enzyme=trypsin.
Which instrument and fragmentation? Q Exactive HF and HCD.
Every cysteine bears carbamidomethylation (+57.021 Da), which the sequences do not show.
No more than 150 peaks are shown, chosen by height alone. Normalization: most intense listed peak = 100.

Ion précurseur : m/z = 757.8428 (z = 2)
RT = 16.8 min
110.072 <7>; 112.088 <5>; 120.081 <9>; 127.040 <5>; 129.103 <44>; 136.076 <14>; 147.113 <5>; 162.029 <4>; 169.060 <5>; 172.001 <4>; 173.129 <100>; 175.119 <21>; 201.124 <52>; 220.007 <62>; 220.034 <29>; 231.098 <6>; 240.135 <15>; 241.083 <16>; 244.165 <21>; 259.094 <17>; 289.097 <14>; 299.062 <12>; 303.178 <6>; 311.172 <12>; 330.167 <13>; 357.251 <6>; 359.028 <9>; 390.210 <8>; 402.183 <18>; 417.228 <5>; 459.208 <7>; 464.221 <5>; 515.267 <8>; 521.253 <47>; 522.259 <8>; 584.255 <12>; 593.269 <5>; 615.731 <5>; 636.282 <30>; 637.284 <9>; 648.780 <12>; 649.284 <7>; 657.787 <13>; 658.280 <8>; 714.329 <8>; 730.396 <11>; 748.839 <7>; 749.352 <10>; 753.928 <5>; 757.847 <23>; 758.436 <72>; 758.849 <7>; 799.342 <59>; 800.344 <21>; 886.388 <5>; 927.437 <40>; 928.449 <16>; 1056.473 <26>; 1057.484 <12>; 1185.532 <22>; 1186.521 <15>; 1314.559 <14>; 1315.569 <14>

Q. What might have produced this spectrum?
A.
1. SLEEEKYDMSGAR, probability 99%

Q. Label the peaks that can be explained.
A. 173.129 a2, 799.342 y7, 201.124 b2, 521.253 y5, 927.437 y8, 636.282 y6, 1056.473 y9, 757.847 precursor^2, 1185.532 y10, 175.119 y1, 800.344 y7 isotope, 259.094 int. EE, 241.083 int. EE-H2O, 928.449 y8 isotope, 136.076 Imm-Y, 1315.569 y11 isotope, 1314.559 y11, 330.167 b3, 657.787 y11^2, 648.780 y11-H2O^2, 1057.484 y9 isotope, 584.255 y10-H2O^2, 637.284 y6 isotope, 390.210 y4, 522.259 y5 isotope, 714.329 y12^2, 748.839 precursor-H2O^2, 649.284 y11-H2O^2 isotope, 459.208 b4, 303.178 y3, 231.098 int. EE-CO, 593.269 y10^2, 112.088 Imm-R-NH3, 464.221 y8^2

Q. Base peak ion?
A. The peak at m/z 173.129 is the ion a2, which here means the first 2 residues (SL), charge 1+, minus CO.

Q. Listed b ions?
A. b2, b3 and b4.

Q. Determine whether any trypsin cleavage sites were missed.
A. 1, located after K6.